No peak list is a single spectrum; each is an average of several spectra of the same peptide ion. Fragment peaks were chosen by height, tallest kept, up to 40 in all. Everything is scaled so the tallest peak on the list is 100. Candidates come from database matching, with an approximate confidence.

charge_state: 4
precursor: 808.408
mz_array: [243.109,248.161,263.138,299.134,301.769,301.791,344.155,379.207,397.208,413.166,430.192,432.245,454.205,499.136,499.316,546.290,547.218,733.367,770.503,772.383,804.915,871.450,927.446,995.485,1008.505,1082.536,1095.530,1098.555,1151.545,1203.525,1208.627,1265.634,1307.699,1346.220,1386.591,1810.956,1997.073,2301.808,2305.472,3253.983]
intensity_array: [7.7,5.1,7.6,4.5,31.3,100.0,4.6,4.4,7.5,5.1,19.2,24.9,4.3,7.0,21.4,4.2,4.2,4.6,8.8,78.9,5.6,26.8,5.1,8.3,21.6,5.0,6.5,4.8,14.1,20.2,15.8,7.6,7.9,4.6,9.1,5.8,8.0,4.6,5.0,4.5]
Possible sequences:
#1 GNATQVQHLSDLLNMSDVVSLHVPENPSTK	0.90
Mods: none | Monoisotopic mass: 3229.6037 Da | Share of listed intensity explained: 42% | Cleavages seen: 12 of 29
Ion assignments:
y_2 248.161
y_4 432.245
y_5 546.290
y_7 772.383
y_8 871.450
y_9 1008.505
y_11 1208.627
y_12 1307.699
y_15++ 804.915
b_3 243.109
b_4 344.155
b_11 1151.545
b_5-H2O 454.205
internal NPS 299.134
internal QHL 379.207

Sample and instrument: The origin of the sample is Escherichia coli. Precursor fragmentation: HCD.